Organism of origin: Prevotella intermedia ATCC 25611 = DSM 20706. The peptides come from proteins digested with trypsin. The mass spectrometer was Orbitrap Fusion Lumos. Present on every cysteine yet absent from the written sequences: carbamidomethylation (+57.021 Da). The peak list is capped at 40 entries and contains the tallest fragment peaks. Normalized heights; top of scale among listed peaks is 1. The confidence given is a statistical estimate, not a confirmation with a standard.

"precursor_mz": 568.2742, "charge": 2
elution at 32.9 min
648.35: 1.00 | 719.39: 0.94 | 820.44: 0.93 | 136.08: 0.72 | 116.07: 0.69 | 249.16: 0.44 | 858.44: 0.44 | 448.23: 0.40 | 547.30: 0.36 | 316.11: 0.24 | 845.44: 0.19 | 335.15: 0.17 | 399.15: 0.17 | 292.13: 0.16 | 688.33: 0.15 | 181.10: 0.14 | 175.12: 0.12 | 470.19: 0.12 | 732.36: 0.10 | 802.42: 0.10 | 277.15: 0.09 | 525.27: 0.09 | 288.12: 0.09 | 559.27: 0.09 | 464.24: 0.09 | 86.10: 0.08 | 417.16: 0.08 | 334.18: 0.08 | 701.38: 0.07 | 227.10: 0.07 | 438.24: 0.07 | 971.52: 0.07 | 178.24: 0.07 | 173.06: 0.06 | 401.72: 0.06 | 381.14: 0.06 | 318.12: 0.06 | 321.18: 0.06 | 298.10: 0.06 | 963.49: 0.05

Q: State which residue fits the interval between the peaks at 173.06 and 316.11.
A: The gap amounts to 143.05; the matching residue is glutamate (E) with methylation at residue mass 143.06.

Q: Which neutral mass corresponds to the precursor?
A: (m/z − 1.00728) × 2 = 1134.534 Da.

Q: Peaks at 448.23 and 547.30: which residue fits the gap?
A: Observed difference: 99.07. Matching residue: valine (V). Residue mass: 99.07.

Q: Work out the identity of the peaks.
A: 175.12 -> y1, 335.15 -> y2, 448.23 -> y3, 547.30 -> y4, 648.35 -> y5, 719.39 -> y6, 820.44 -> y7, 963.49 -> y8, 173.06 -> b2, 316.11 -> b3, 417.16 -> b4, 318.12 -> y2-NH3, 701.38 -> y6-H2O, 802.42 -> y7-H2O, 401.72 -> y7-H2O^2+, 298.10 -> b3-H2O, 399.15 -> b4-H2O, 470.19 -> b5-H2O, 288.12 -> a3, 559.27 -> p-H2O^2+, 86.10 -> immonium L/I

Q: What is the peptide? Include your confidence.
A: DGE(me)TATVLCR
Certainty: strong

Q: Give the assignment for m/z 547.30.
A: The annotation at m/z 547.30 is y4, which stands for the last 4 residues (VLCR), charge 1+.

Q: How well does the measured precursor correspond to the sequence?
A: The error is -0.1 ppm, given a calculated m/z of 568.2742.

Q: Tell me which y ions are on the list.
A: y1, y2, y3, y4, y5, y6, y7 and y8.